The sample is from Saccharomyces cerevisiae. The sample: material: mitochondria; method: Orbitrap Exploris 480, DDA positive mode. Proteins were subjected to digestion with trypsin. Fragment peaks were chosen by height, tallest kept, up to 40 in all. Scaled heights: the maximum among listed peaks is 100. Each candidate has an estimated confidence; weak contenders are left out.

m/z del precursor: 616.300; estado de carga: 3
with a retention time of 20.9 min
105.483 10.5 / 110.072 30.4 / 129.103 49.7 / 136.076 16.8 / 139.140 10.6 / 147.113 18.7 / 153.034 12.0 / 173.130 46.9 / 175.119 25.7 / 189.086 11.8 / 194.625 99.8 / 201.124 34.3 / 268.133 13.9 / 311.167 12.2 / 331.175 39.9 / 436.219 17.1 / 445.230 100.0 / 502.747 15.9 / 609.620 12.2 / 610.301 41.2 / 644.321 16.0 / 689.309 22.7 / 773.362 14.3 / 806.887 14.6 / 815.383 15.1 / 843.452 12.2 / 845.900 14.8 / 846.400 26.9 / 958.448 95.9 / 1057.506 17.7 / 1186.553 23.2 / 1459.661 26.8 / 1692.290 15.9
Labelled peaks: 175.119 -> y1 +R; 194.625 -> y3^2 +GR; 331.175 -> y6^2 +GTD; 445.230 -> y8^2 +VE; 502.747 -> y9^2 +D; 689.309 -> y12^2 +DEE; 201.124 -> b2 +SL; 958.448 -> b8; 1057.506 -> b9 +V; 1186.553 -> b10 +E; 1459.661 -> b13 +GTD; 644.321 -> y6-NH3; 773.362 -> y7-NH3; 436.219 -> y8-H2O^2; 815.383 -> y14-NH3^2; 173.130 -> a2; 610.301 -> p-H2O^3
Rank 1: SLLRDEEDVEGTDGRR (99%)
Formula: C73H123N25O31; Monoisotopic mass: 1845.8817 Da; Intensity explained: 70%; Bond coverage: 8 of 15; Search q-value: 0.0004; Source protein: Probable ATP-dependent permease (ADP1, P25371); Organism: Saccharomyces cerevisiae; Observed mass: 1845.878 Da